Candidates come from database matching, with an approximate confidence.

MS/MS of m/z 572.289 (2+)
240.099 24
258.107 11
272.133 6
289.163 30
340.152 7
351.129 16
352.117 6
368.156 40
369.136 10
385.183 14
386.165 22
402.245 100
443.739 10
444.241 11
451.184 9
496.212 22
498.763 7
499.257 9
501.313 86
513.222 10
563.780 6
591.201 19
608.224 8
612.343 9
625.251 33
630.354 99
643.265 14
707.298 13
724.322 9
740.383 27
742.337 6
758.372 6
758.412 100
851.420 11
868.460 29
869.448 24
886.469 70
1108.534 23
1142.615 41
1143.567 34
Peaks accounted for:
* 289.163 = y2
* 402.245 = y3
* 501.313 = y4
* 630.354 = y5
* 758.412 = y6
* 886.469 = y7
* 443.739 = y7++
* 258.107 = b2
* 386.165 = b3
* 643.265 = b5
* 742.337 = b6
* 272.133 = y2-NH3
* 612.343 = y5-H2O
* 868.460 = y7-H2O
* 869.448 = y7-NH3
* 498.763 = y8-H2O++
* 499.257 = y8-NH3++
* 240.099 = b2-H2O
* 368.156 = b3-H2O
* 369.136 = b3-NH3
* 496.212 = b4-H2O
* 625.251 = b5-H2O
* 724.322 = b6-H2O
* 563.780 = prec-NH3++
* 1143.567 = prec
* 385.183 = internal QQQ
Interpretation: EQQQEVINR [50%] / EQQQEVLNR [50%]
These differ only by I and L, which have the same mass.
Neutral mass: 1142.563 Da

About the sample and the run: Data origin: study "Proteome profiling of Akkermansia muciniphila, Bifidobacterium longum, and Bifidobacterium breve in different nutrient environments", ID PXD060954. Origin (species): Akkermansia muciniphila ATCC BAA-835. Conditions of this sample: strain: ATCC BAA-835; treatment: monoculture; medium: BHI base medium; material: cell pellet; time: 24 h. Proteolysis was carried out with trypsin. The instrument in this experiment was timsTOF Pro.